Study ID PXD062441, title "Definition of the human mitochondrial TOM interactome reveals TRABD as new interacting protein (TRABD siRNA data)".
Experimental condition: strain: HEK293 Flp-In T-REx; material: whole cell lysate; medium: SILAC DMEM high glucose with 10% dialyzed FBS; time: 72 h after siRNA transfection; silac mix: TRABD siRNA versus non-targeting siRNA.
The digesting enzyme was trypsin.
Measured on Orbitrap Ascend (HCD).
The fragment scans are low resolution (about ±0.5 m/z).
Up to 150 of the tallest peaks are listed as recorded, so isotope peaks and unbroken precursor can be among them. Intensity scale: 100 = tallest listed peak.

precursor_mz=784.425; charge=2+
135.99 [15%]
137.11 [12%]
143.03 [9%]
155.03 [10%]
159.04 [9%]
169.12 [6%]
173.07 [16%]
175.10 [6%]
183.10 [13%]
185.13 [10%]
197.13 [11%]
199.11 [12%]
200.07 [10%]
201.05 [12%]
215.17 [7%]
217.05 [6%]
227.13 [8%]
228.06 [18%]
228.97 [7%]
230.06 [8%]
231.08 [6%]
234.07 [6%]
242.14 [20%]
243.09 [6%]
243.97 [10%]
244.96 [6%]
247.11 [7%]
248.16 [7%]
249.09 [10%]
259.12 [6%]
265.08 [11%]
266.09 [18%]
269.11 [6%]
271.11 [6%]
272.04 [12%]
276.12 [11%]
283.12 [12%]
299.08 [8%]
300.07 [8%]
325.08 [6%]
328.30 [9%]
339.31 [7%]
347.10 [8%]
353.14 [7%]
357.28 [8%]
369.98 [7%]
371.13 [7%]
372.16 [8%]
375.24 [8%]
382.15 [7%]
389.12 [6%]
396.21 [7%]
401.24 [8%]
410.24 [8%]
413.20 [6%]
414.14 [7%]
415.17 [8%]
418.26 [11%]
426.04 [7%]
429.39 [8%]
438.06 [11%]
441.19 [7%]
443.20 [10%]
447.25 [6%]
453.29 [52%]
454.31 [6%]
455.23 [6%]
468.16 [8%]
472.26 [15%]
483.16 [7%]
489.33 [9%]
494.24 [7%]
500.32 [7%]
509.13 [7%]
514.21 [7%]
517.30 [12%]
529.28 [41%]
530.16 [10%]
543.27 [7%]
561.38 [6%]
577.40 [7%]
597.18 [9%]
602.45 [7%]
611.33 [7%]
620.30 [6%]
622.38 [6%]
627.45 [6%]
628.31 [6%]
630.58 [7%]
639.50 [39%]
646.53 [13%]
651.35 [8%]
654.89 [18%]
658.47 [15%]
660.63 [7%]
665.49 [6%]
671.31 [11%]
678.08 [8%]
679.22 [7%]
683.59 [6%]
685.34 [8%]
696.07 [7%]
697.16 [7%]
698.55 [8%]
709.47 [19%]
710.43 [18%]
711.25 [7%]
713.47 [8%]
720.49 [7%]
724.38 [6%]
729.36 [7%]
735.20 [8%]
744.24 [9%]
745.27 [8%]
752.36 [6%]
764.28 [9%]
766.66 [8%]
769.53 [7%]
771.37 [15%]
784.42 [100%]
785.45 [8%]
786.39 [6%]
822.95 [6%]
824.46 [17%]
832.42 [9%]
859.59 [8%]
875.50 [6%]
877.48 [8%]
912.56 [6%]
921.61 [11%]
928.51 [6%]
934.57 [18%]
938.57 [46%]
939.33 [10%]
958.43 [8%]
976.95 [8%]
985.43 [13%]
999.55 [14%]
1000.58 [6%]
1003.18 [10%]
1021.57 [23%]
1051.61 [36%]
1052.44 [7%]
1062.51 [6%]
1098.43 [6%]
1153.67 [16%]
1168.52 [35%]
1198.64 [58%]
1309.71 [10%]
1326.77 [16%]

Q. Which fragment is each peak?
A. 1198.64 [y10+], 453.29 [y4+], 938.57 [y8+], 639.50 [y5+], 1051.61 [y9+], 242.14 [b3+], 710.43 [y6+], 824.46 [y7+], 1326.77 [y11+], 283.12 [y2+], 517.30 [b5+], 1309.71 [y11-NH3+], 489.33 [a5+], 143.03 [b2+], 159.04 [immonium W], 353.14 [b4-NH3+], 500.32 [b5-NH3+], 396.21 [y3+], 711.25 [y6+ isotope], 1052.44 [y9+ isotope], 454.31 [y4+ isotope], 622.38 [y5-NH3+]

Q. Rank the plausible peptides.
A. AAVQFLNNAWGIQK[+8.0142]
Confidence: firm, 99%
Could also be: none close